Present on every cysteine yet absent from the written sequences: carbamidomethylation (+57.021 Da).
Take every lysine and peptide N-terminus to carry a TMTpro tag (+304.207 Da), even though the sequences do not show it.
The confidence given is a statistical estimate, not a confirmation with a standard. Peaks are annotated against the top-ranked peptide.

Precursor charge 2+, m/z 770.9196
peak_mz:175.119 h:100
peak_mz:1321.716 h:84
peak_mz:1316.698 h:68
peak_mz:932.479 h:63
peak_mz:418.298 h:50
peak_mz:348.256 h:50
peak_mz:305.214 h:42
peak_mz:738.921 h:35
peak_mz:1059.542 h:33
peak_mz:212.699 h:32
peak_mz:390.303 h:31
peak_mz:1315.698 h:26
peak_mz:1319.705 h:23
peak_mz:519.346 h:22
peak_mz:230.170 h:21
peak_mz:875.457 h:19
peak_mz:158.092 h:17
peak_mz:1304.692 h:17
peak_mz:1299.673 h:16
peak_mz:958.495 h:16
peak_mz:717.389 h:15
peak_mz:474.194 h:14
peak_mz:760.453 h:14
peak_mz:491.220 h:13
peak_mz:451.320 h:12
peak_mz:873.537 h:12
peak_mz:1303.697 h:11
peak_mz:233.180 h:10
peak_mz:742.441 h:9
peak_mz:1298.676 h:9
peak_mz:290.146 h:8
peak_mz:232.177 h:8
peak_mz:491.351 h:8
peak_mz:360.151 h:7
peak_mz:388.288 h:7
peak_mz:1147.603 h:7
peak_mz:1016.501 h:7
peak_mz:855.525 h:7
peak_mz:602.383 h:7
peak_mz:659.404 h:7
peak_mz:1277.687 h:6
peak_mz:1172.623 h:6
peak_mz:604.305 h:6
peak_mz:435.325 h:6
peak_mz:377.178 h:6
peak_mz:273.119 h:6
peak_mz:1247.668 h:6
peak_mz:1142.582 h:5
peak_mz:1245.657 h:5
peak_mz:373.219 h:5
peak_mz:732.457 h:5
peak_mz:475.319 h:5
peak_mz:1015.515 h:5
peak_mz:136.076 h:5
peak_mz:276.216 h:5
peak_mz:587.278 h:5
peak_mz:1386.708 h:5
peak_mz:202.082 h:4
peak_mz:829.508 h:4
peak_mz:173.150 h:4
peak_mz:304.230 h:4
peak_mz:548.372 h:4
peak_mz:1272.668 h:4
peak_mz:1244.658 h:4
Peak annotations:
y1-NH3: 158.092
y1: 175.119
y2-NH3: 273.119
y2: 290.146
tag ion: 305.214
y3-NH3: 360.151
y3: 377.178
a1: 390.303
b1: 418.298
y4-NH3: 474.194
y4: 491.220
a2: 491.351
b2: 519.346
y5-NH3: 587.278
b3-CH4SO: 602.383
y5: 604.305
b4-CH4SO: 659.404
y6: 717.389
p-CH4SO++: 738.921
b5-CH4SO: 760.453
b6-CH4SO: 873.537
y8: 875.457
y9-CH4SO: 958.495
y10-CH4SO: 1059.542
Candidate: LTM(ox)GTLLNSDR (very strong)
Modifications: oxidation on M3 | Monoisotopic mass: 1539.8251 Da | Error: -0.3 ppm | Matched intensity: 46% | Bond coverage: 9 of 10 | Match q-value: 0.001 | Protein's organism: Rattus norvegicus | Observed mass: 1539.825 Da | Order not fixed by the main ion series: G4-T5

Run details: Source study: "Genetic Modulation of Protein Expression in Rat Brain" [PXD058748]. The sample was sourced from Rattus norvegicus. Conditions of this sample: material: whole brain. Protease for the digest: trypsin. Note that the data were acquired on Orbitrap Fusion with HCD fragmentation.